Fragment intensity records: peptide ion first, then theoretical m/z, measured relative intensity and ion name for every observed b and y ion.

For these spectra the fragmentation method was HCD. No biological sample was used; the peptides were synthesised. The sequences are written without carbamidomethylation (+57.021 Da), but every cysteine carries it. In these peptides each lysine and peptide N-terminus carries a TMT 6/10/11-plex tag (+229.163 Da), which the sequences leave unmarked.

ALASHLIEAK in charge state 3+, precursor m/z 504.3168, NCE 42
Peak: 301.207, Intensity: 120 b1 | Peak: 355.213, Intensity: 320 b5^2 | Peak: 376.276, Intensity: 250 y1 | Peak: 411.755, Intensity: 40 b6^2 | Peak: 414.291, Intensity: 210 b2 | Peak: 447.313, Intensity: 340 y2
Peak: 485.328, Intensity: 450 b3 | Peak: 572.361, Intensity: 1000 b4 | Peak: 576.355, Intensity: 380 y3 | Peak: 689.440, Intensity: 250 y4 | Peak: 709.419, Intensity: 100 b5 | Peak: 802.524, Intensity: 50 y5

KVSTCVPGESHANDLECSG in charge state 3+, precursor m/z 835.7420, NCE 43
Peak: 163.071, Intensity: 50 y2 | Peak: 294.218, Intensity: 80 b1^2 | Peak: 323.102, Intensity: 50 y3 | Peak: 343.752, Intensity: 70 b2^2 | Peak: 387.268, Intensity: 120 b3^2 | Peak: 437.792, Intensity: 140 b4^2
Peak: 517.807, Intensity: 1000 b5^2 | Peak: 567.341, Intensity: 780 b6^2 | Peak: 587.428, Intensity: 170 b1 | Peak: 615.868, Intensity: 20 b7^2 | Peak: 644.378, Intensity: 240 b8^2 | Peak: 686.497, Intensity: 60 b2
Peak: 708.900, Intensity: 380 b9^2 | Peak: 752.416, Intensity: 260 b10^2 | Peak: 773.529, Intensity: 50 b3 | Peak: 874.576, Intensity: 60 b4 | Peak: 970.999, Intensity: 20 b14^2 | Peak: 1034.607, Intensity: 180 b5
Peak: 1133.675, Intensity: 170 b6 | Peak: 1287.750, Intensity: 20 b8 | Peak: 1416.792, Intensity: 10 b9 | Peak: 1503.824, Intensity: 10 b10

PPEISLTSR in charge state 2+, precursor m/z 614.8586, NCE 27
Peak: 175.119, Intensity: 875 y1 | Peak: 262.151, Intensity: 125 y2 | Peak: 553.318, Intensity: 1000 b3 | Peak: 563.315, Intensity: 125 y5 | Peak: 666.402, Intensity: 250 b4 | Peak: 676.399, Intensity: 875 y6
Peak: 753.434, Intensity: 375 b5 | Peak: 866.518, Intensity: 500 b6 | Peak: 902.494, Intensity: 1000 y8 | Peak: 967.566, Intensity: 375 b7 | Peak: 1054.598, Intensity: 500 b8

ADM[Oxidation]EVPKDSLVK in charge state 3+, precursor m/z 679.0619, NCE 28
Peak: 301.207, Intensity: 150 b1 | Peak: 376.276, Intensity: 220 y1 | Peak: 416.234, Intensity: 510 b2 | Peak: 475.344, Intensity: 110 y2 | Peak: 563.270, Intensity: 40 b3 | Peak: 588.428, Intensity: 60 y3
Peak: 622.903, Intensity: 1000 y7^2 | Peak: 672.437, Intensity: 390 y8^2 | Peak: 675.460, Intensity: 620 y4 | Peak: 680.863, Intensity: 850 b8^2 | Peak: 692.312, Intensity: 140 b4 | Peak: 724.379, Intensity: 90 b9^2
Peak: 736.958, Intensity: 110 y9^2 | Peak: 780.921, Intensity: 120 b10^2 | Peak: 790.487, Intensity: 70 y5 | Peak: 791.381, Intensity: 150 b5 | Peak: 810.476, Intensity: 340 y10^2 | Peak: 830.455, Intensity: 80 b11^2
Peak: 867.989, Intensity: 90 y11^2 | Peak: 1244.798, Intensity: 40 y7

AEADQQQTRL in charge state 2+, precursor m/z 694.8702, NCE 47
Peak: 132.102, Intensity: 10 y1 | Peak: 288.203, Intensity: 80 y2 | Peak: 301.207, Intensity: 290 b1 | Peak: 389.251, Intensity: 50 y3 | Peak: 430.250, Intensity: 430 b2 | Peak: 501.287, Intensity: 290 b3
Peak: 517.309, Intensity: 50 y4 | Peak: 616.314, Intensity: 1000 b4 | Peak: 645.368, Intensity: 40 y5 | Peak: 744.373, Intensity: 270 b5 | Peak: 773.426, Intensity: 380 y6 | Peak: 872.431, Intensity: 120 b6
Peak: 888.453, Intensity: 30 y7 | Peak: 959.490, Intensity: 80 y8 | Peak: 1000.490, Intensity: 20 b7 | Peak: 1088.533, Intensity: 20 y9